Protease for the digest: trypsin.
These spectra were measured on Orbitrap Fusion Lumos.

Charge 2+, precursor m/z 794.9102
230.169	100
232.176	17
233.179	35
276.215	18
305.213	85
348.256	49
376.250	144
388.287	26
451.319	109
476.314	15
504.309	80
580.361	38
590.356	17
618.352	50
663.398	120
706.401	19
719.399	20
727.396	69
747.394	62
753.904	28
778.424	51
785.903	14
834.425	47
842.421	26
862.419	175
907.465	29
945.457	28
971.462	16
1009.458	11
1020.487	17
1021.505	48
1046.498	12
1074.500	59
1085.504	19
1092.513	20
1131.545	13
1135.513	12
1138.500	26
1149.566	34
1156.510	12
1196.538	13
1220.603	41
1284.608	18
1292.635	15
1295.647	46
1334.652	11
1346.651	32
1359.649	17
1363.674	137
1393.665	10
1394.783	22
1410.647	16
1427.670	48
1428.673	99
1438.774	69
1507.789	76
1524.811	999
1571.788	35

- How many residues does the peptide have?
  It has 8 residues.

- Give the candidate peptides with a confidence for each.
  (tmtpro)-AQNEDM(ox)EK(tmtpro)
Confidence in the match: 99%

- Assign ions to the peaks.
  [(305.213, "intact tag"), (348.256, "a1+"), (376.250, "b1+"), (451.319, "y1+"), (476.314, "a2+"), (504.309, "b2+"), (580.361, "y2+"), (590.356, "a3+"), (618.352, "b3+"), (663.398, "y3-CH4SO+"), (719.399, "a4+"), (727.396, "y3+"), (747.394, "b4+"), (778.424, "y4-CH4SO+"), (785.903, "parent-H2O++"), (834.425, "a5+"), (842.421, "y4+"), (862.419, "b5+"), (907.465, "y5-CH4SO+"), (945.457, "b6-CH4SO+"), (971.462, "y5+"), (1009.458, "b6+"), (1021.505, "y6-CH4SO+"), (1074.500, "b7-CH4SO+"), (1085.504, "y6+"), (1138.500, "b7+"), (1149.566, "y7-CH4SO+"), (1196.538, "y7-NH3+")]